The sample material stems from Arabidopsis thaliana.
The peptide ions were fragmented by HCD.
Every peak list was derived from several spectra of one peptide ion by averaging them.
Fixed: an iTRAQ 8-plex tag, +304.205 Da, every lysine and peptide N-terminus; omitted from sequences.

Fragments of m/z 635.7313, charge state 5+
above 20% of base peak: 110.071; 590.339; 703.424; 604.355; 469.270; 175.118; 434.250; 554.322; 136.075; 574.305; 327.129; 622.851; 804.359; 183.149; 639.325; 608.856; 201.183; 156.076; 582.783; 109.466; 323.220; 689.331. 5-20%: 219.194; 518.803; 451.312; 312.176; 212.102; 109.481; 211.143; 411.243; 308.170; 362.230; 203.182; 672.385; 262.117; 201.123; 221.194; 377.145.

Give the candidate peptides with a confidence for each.
1. GLDIPHVAHVVNFDLPNDIDDYVHR	99%

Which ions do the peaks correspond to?
175.118 (y(1)+), 312.176 (y(2)+), 411.243 (y(3)+), 574.305 (y(4)+), 689.331 (y(5)+), 804.359 (y(6)+), 362.230 (b(1)+), 590.339 (b(3)+), 703.424 (b(4)+), 469.270 (b(6)++), 518.803 (b(7)++), 554.322 (b(8)++), 622.851 (b(9)++), 672.385 (b(10)++), 183.149 (IP-CO internal), 211.143 (IP internal), 212.102 (PN internal), 262.117 (NF internal), 308.170 (HVA internal), 327.129 (PND internal), 377.145 (NFD internal), 110.071 (imm(H)), 136.075 (imm(Y))